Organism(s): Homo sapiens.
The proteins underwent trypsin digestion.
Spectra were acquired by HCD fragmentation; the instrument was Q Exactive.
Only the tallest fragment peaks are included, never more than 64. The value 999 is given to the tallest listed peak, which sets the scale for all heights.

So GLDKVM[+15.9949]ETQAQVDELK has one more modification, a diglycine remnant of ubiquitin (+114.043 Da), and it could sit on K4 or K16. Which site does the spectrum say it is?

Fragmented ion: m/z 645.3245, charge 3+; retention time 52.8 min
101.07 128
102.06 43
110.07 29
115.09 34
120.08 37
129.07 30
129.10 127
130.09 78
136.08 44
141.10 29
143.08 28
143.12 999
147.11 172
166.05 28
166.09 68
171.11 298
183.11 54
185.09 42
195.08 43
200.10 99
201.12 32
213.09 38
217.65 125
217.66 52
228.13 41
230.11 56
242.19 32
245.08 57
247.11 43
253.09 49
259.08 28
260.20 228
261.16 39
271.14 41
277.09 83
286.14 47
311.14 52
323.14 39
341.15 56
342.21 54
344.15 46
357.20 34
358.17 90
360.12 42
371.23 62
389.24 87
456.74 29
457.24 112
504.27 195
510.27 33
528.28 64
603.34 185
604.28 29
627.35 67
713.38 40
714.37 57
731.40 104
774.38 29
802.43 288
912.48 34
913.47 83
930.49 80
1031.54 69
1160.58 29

K4 carries the modification: GLDK[+114.0429]VM[+15.9949]ETQAQVDELK. The ion evidence from y2 at 260.20, y4 at 504.27 and y7 at 802.43 matches a modified K4 and not a modification on K16.

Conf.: 99%
Identified fragments: 101.07: imm(Q), 102.06: imm(E), 129.10: y1-H2O, 130.09: y1-NH3, 143.12: a2, 147.11: y1, 171.11: b2, 200.10: internal QA, 228.13: internal QV, 230.11: internal TQ, 242.19: y2-H2O, 245.08: internal DE, 247.11: internal VM[+15.9949], 259.08: internal M[+15.9949]E-H2O, 260.20: y2, 277.09: internal M[+15.9949]E, 286.14: b3, 342.21: internal K[+114.0429]V, 344.15: internal VDE, 357.20: y6-H2O²⁺, 358.17: internal DK[+114.0429], 371.23: y3-H2O, 389.24: y3, 456.74: y8-H2O²⁺, 457.24: internal DK[+114.0429]V, 504.27: y4, 510.27: b4-H2O, 528.28: b4, 603.34: y5, 627.35: b5, 713.38: y6-H2O, 714.37: y6-NH3, 731.40: y6, 774.38: b6, 802.43: y7, 912.48: y8-H2O, 913.47: y8-NH3, 930.49: y8, 1031.54: y9, 1160.58: y10